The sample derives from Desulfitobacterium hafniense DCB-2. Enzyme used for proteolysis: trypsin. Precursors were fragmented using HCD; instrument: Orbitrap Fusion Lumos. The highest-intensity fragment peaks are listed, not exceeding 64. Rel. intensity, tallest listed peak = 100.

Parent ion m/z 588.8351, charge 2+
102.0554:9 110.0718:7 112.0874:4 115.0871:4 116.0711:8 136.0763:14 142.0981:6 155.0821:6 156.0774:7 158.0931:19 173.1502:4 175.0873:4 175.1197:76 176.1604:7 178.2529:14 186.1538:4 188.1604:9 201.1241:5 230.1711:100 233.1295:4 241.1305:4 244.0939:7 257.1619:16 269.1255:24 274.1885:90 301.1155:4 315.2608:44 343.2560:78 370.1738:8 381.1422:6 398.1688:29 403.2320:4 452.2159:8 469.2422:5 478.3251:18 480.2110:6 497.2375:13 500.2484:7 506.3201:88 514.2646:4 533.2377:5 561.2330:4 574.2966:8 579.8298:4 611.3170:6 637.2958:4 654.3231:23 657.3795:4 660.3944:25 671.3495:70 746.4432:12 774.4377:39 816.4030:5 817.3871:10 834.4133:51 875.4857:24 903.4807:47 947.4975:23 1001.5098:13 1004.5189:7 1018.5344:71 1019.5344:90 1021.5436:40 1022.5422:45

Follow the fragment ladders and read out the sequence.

The precursor ion (m/z 588.8351, charge 2+) has a neutral mass of 1175.656 Da.

y-ion series, C-terminus onward, starting at 19.018 (water plus a proton):
y1 175.1197: +156.1019 = R
y2 274.1885: +99.0688 = V
y3 403.2320: +129.0435 = E
y5 574.2966: +171.0646 = perhaps G + N (order unknown)
y6 671.3495: +97.0529 = P
y7 834.4133: +163.0638 = Y
MH+ exceeds the last y ion by 342.25, corresponding to L/I with the terminal +229.16

b ladder, starting at 1.007 for a proton, read from the N-terminus:
b1 343.2560: +342.2487 = L/I with the terminal +229.16
b2 506.3201: +163.0641 = Y
b4 660.3944: +154.0743 = perhaps G + P (order unknown)
b5 774.4377: +114.0433 = N
b6 903.4807: +129.0430 = E
Step from the final b ion to the whole peptide (MH+ - H2O): 255.17 = perhaps R + V (order unknown)

Joining the ladders at b 660.3944 and y 574.2966: 57.02 = G

Peptide match [+229.1629]-LYPGNEVR; calc. mass 1175.650 Da. Telling L from I takes more than these masses.

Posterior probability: 99%
Assigned peaks:
102.0554 → Imm-E
112.0874 → Imm-R-NH3
136.0763 → Imm-Y
155.0821 → PG internal
158.0931 → y(1)-NH3
175.1197 → y(1)
230.1711 → whole tag
244.0939 → NE internal
257.1619 → y(2)-NH3
269.1255 → PGN internal
274.1885 → y(2)
301.1155 → GNE internal
315.2608 → a(1)
343.2560 → b(1)
398.1688 → PGNE internal
403.2320 → y(3)
478.3251 → a(2)
497.2375 → PGNEV internal
500.2484 → y(4)-NH3
506.3201 → b(2)
574.2966 → y(5)
579.8298 → precursor-H2O^2+
654.3231 → y(6)-NH3
660.3944 → b(4)
671.3495 → y(6)
746.4432 → a(5)
774.4377 → b(5)
816.4030 → y(7)-H2O
817.3871 → y(7)-NH3
834.4133 → y(7)
875.4857 → a(6)
903.4807 → b(6)